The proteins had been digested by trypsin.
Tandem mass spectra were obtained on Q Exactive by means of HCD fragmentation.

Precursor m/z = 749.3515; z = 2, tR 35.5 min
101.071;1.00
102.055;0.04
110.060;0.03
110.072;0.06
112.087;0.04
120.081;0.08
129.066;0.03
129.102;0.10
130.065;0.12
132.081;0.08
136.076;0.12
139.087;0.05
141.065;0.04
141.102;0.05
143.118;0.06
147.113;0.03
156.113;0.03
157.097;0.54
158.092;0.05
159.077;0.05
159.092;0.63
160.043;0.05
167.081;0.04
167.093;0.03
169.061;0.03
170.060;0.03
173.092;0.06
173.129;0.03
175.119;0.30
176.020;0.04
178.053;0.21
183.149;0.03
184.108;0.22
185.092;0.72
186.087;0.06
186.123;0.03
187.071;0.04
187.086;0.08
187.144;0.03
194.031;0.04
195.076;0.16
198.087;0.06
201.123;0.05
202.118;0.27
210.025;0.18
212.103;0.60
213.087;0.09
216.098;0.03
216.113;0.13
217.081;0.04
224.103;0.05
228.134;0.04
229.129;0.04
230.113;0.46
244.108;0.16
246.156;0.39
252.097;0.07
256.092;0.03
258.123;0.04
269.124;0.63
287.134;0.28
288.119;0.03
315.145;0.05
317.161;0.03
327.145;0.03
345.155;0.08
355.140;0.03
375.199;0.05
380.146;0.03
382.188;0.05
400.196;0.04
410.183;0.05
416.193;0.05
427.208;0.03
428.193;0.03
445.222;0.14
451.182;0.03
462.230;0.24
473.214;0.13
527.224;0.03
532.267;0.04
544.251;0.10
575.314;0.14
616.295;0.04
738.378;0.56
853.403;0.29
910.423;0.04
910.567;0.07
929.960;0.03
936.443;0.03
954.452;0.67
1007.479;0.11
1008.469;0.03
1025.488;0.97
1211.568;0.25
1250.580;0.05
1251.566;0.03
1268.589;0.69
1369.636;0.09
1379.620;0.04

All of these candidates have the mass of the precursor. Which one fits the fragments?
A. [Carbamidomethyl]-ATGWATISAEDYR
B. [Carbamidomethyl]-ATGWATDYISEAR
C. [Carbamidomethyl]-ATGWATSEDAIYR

[Carbamidomethyl]-ATGWATDYISEAR, candidate B.

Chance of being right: 0.85
Peaks accounted for: 175.12: y1 | 246.16: y2 | 375.20: y3 | 462.23: y4 | 575.31: y5 | 738.38: y6 | 853.40: y7 | 427.21: y7²⁺ | 954.45: y8 | 1025.49: y9 | 1211.57: y10 | 1268.59: y11 | 1369.64: y12 | 129.07: b1 | 230.11: b2 | 287.13: b3 | 473.21: b4 | 544.25: b5 | 158.09: y1-NH3 | 229.13: y2-NH3 | 936.44: y8-H2O | 1007.48: y9-H2O | 1008.47: y9-NH3 | 1250.58: y11-H2O | 1251.57: y11-NH3 | 212.10: b2-H2O | 269.12: b3-H2O | 101.07: a1 | 202.12: a2 | 445.22: a4 | 141.07: internal TG-H2O | 159.08: internal TG | 173.09: internal AT | 173.13: internal IS-CO | 201.12: internal IS | 216.11: internal GW-CO | 217.08: internal TD | 244.11: internal GW | 258.12: internal WA | 288.12: internal ATD | 315.15: internal GWA | 327.15: internal TGW-H2O | 345.16: internal TGW | 380.15: internal TDY | 416.19: internal TGWA | 451.18: internal ATDY | 102.06: immonium E | 112.09: immonium R-NH3 | 136.08: immonium Y | 159.09: immonium W